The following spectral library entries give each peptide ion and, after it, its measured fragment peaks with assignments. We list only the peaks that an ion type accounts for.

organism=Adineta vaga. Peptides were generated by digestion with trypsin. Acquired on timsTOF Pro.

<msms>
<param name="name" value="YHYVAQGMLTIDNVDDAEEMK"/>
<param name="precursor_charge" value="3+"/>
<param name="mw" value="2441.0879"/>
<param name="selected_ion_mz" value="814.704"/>
<mz>301.129 410.193 464.194 607.274 634.304 722.298 744.345 762.355 819.378 837.327 922.424 936.398 950.416 1050.444 1063.504 1146.542 1164.549 1259.629 1278.554 1375.632 1605.775</mz>
<relInt>12 13 18 10 18 26 12 21 69 100 17 29 80 11 61 64 9 30 20 12 20</relInt>
<annotation>"b2" "b7^2" "b3" "y5" "b5" "y6" "b6-H2O" "b6" "b7" "y7" "a8" "y8" "b8" "y9" "b9" "b10-H2O" "b10" "b11-H2O" "y11" "b12-NH3" "b14"</annotation>
</msms>
Match probability: 99%

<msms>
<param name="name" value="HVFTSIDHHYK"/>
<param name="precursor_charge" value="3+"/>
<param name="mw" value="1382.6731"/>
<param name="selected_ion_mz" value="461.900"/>
<mz>209.141 237.139 301.131 310.176 390.152 447.238 467.239 553.213 554.269 565.279 572.280 584.295 667.358 699.320 800.393 812.405 899.436 909.463 937.457 1000.485 1147.542</mz>
<relInt>31 29 20 20 29 74 35 31 57 36 39 43 21 100 54 28 57 36 32 52 47</relInt>
<annotation>"a2" "b2" "HY internal" "y2" "DHH internal" "y3" "b4-H2O" "DHHY internal" "b5-H2O" "y9-H2O^2" "b5" "y4" "b6-H2O" "y5" "b7" "y6" "y7" "a8" "b8" "y8" "y9"</annotation>
</msms>
Match probability: 99%

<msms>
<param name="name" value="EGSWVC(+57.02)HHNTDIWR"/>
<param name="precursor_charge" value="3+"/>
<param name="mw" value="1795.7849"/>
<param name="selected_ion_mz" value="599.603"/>
<mz>344.170 442.176 468.186 474.283 508.572 539.762 545.222 619.782 660.797 690.358 804.401 941.461 1337.617 1523.698 1610.737</mz>
<relInt>4 9 5 17 7 19 5 50 10 30 26 9 100 42 18</relInt>
<annotation>"y2-NH3" "b4-H2O" "HNTD internal" "y3" "y11^3" "y8^2" "b9-H2O^2" "y9^2" "y10-NH3^2" "y5" "y6" "y7" "y10" "y11" "y12"</annotation>
</msms>
Match probability: 99%